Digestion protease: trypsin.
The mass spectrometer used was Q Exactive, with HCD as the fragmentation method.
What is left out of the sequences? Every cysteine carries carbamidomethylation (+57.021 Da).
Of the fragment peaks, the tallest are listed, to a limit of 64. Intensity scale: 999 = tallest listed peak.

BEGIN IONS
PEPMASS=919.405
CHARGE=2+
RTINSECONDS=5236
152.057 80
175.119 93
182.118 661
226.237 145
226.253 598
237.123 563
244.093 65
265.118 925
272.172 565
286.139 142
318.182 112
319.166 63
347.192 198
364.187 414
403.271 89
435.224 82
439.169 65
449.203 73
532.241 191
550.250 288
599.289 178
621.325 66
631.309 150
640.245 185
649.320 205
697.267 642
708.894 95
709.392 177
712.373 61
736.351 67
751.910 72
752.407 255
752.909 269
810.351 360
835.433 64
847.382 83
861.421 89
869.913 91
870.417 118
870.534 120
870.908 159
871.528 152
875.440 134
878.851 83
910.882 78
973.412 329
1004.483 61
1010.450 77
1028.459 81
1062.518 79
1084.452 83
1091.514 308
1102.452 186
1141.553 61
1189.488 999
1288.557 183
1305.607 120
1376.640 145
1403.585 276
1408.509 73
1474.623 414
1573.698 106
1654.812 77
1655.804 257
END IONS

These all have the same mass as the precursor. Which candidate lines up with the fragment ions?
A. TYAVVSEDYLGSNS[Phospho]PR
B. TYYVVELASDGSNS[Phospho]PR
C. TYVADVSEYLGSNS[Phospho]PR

Option: C; peptide: TYVADVSEYLGSNS[Phospho]PR. For the b and y ions, the match counts are 14 for A, 8 for B and 20 for C.

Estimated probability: 0.98
Identified fragments: {"175.119": "y1+", "272.172": "y2+", "439.169": "y3+", "640.245": "y5+", "697.267": "y6+", "810.351": "y7+", "973.412": "y8+", "1102.452": "y9+", "1189.488": "y10+", "1288.557": "y11+", "1403.585": "y12+", "1474.623": "y13+", "1573.698": "y14+", "265.118": "b2+", "364.187": "b3+", "435.224": "b4+", "550.250": "b5+", "649.320": "b6+", "736.351": "b7+", "1028.459": "b9+", "599.289": "y6-H3PO4+", "712.373": "y7-H3PO4+", "875.440": "y8-H3PO4+", "1004.483": "y9-H3PO4+", "1084.452": "y9-H2O+", "1091.514": "y10-H3PO4+", "1305.607": "y12-H3PO4+", "1376.640": "y13-H3PO4+", "532.241": "b5-H2O+", "631.309": "b6-H2O+", "847.382": "b8-H2O+", "1010.450": "b9-H2O+", "237.123": "a2+", "621.325": "a6+", "870.417": "precursor-H3PO4++", "910.882": "precursor-NH3++", "286.139": "VAD internal", "449.203": "YVAD internal"}